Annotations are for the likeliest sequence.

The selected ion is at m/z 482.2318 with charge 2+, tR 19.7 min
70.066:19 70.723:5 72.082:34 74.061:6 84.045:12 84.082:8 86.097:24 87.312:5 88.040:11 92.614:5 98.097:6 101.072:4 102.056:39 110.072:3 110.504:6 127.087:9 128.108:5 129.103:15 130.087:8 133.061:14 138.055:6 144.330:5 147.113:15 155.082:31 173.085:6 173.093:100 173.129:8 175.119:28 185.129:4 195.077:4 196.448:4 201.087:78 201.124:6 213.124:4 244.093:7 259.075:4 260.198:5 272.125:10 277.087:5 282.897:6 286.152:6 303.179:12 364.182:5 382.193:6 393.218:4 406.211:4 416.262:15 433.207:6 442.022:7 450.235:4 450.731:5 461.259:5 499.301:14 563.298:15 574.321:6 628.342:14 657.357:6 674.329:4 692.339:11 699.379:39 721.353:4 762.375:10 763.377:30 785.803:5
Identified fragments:
- 84.045: imm. E-H2O
- 86.097: imm. L/I
- 101.072: imm. Q
- 102.056: imm. E
- 173.093: a2
- 175.119: y1
- 201.087: b2
- 259.075: int EM(+15.99)-H2O
- 272.125: b3
- 277.087: int EM(+15.99)
- 286.152: y2-NH3
- 303.179: y2
- 382.193: y6²⁺
- 416.262: y3
- 450.235: precursor-CH4SO²⁺
- 499.301: y4-CH4SO
- 563.298: y4
- 628.342: y5-CH4SO
- 674.329: y5-H2O
- 692.339: y5
- 699.379: y6-CH4SO
- 763.377: y6
Proposed peptide: AEAEM(+15.99)LQR - 99%
PTMs: oxidation on M5
Formula: C38H66N12O15S
Calculated mass: 962.4491 Da
Cleavages seen: 6 of 7
Source protein: Plectin b (LOC115567390, A0A671WSJ2)
Position in protein: 2372-2379
Protein's organism: Sparus aurata
Order not fixed by the main ion series: A1-E2

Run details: The sample derives from Sparus aurata. Experimental condition: material: skin mucus; treatment: repeated net-handling. Proteins were subjected to digestion with trypsin. Tandem mass spectra were obtained on Q Exactive.